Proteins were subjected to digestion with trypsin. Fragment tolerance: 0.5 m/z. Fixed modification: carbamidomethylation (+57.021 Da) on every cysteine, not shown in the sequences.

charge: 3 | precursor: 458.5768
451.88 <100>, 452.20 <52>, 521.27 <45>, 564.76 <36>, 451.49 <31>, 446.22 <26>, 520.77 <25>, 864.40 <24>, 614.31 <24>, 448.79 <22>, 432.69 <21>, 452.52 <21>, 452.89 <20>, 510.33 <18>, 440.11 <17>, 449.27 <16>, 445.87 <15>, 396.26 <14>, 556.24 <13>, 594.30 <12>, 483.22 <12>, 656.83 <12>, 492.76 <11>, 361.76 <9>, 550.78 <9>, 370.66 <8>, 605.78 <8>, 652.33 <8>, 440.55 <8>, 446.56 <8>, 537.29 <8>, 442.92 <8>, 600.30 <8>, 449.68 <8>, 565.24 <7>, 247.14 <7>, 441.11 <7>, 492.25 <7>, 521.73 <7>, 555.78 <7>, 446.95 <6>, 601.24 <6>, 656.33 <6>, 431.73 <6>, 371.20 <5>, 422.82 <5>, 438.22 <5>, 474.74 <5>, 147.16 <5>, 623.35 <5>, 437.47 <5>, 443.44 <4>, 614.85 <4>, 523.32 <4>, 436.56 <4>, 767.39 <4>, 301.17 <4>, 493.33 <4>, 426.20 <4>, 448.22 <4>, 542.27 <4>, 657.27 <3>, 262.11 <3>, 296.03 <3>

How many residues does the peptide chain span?
11 residues.

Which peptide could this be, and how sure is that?
RKPQPDENYVK (high)

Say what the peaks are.
y(1) (147.16), b(6)++ (361.76), b(7)++ (426.20), y(7)++ (432.69), b(8)++ (483.22), b(4) (510.33), y(4) (523.32), b(9)-NH3++ or b(9)-H2O++ (556.24), b(9)++ (564.76), b(10)++ (614.31), y(5) (652.33), y(6) (767.39), y(7) (864.40)

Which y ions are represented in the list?
y1, y4, y5, y6 and y7.

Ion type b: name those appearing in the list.
b4, b6, b7, b8, b9 and b10.